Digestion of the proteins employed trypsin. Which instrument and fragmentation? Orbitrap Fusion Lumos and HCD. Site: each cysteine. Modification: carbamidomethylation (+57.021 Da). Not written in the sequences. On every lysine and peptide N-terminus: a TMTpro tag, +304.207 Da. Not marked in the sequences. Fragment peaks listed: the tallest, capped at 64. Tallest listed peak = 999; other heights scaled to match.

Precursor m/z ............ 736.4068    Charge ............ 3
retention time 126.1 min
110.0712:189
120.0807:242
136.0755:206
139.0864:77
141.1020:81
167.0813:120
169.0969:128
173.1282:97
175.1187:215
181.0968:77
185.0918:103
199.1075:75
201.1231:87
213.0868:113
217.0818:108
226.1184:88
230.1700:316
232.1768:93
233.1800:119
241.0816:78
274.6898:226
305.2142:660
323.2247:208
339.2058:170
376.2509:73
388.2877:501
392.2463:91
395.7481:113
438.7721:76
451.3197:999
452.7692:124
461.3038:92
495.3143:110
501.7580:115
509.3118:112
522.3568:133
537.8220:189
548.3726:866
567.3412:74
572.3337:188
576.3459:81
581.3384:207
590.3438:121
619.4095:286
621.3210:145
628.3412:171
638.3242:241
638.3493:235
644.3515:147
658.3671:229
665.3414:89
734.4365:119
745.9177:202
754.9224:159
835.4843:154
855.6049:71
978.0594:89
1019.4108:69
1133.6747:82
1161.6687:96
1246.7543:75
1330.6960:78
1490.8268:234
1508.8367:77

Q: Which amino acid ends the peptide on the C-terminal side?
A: K (lysine).

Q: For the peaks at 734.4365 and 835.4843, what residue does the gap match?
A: Between the peaks lies a gap of 101.0478, matching threonine (T), for which the residue mass is 101.0477.

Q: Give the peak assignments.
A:
y1 +K: 451.3197
y2 +P: 548.3726
y2^2: 274.6898
y3 +A: 619.4095
y4 +D: 734.4365
y5 +T: 835.4843
b5^2: 501.7580
b3-98^2: 339.2058
b4-98^2: 395.7481
b5-98^2: 452.7692
b6-98^2: 509.3118
b7-98^2: 537.8220
b8-98: 1161.6687
b8-98^2: 581.3384
b8-18^2: 621.3210
b11-98: 1490.8268
b11-98^2: 745.9177
AP-28 internal: 141.1020
AP internal: 169.0969
SI-28 internal: 173.1282
SI internal: 201.1231
TD internal: 217.0818
imm(F): 120.0807
cleaved tag: 305.2142

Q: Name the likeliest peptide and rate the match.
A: RFS(ph)LNLGSITDAPK
How sure: 0.99

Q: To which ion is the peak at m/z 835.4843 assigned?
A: mz=835.4843; ion=y5; description=the last 5 residues (TDAPK), charge 1+